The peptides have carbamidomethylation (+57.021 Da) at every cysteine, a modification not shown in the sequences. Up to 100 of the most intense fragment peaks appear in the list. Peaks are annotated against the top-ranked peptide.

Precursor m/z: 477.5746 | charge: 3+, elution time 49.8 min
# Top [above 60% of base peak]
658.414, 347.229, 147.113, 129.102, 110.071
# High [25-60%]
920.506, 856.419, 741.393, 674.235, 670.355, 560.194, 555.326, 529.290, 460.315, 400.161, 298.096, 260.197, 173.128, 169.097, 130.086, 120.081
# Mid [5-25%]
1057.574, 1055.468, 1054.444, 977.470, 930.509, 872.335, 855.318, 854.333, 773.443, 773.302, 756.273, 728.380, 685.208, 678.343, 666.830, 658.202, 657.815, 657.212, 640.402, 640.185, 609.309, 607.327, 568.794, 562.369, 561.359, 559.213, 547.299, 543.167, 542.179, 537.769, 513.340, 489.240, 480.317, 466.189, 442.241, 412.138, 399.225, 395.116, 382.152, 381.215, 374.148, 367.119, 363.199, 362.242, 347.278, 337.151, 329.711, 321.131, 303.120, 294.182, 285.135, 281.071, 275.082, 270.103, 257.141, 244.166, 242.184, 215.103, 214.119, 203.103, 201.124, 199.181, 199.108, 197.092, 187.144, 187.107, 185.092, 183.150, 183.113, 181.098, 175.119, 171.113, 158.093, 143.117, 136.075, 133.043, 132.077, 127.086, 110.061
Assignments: 147.113 [y1 +K] | 260.197 [y2 +L] | 347.229 [y3 +S] | 460.315 [y4 +I] | 561.359 [y5 +T] | 658.414 [y6 +P] | 329.711 [y6²⁺] | 773.443 [y7 +D] | 920.506 [y8 +F] | 1057.574 [y9 +H] | 529.290 [y9²⁺] | 609.309 [y10²⁺ +C] | 214.119 [b2 +VN] | 374.148 [b3 +C] | 773.302 [b6 +HFD] | 129.102 [y1-H2O] | 130.086 [y1-NH3] | 242.184 [y2-H2O] | 640.402 [y6-H2O] | 657.815 [y11-NH3²⁺] | 197.092 [b2-NH3] | 321.131 [b5-NH3²⁺] | 756.273 [b6-NH3] | 399.225 [int. PTIS] | 400.161 [int. HFD] | 412.138 [int. NCH] | 559.213 [int. NCHF] | 560.194 [int. CHFD] | 110.071 [H immonium] | 120.081 [F immonium] | 133.043 [C(cam) immonium]
Likeliest peptide: VNCHFDPTISLK
Confidence: 0.99
Modifications: only the fixed ones; Chemical formula: C63H99N17O19S; Theoretical neutral mass: 1429.7024 Da; Intensity explained: 49%; Cleavages seen: 10 of 11; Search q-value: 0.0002; From protein: Betaine--homocysteine S-methyltransferase 1 (BHMT, Q93088); Position in protein: 215-226; Neutral mass: 1429.702 Da; Cleavage: one end was not made by the enzyme; Order not shown by the fragments: V1-N2

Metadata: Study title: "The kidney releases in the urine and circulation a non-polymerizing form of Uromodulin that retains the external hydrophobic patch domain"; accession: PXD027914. Species of origin: Homo sapiens. The sample: material: urine; method: Orbitrap Exploris 480, FAIMS 3 compensation voltages, 180 min gradient. The peptides result from digestion with trypsin. Fragmentation used: HCD.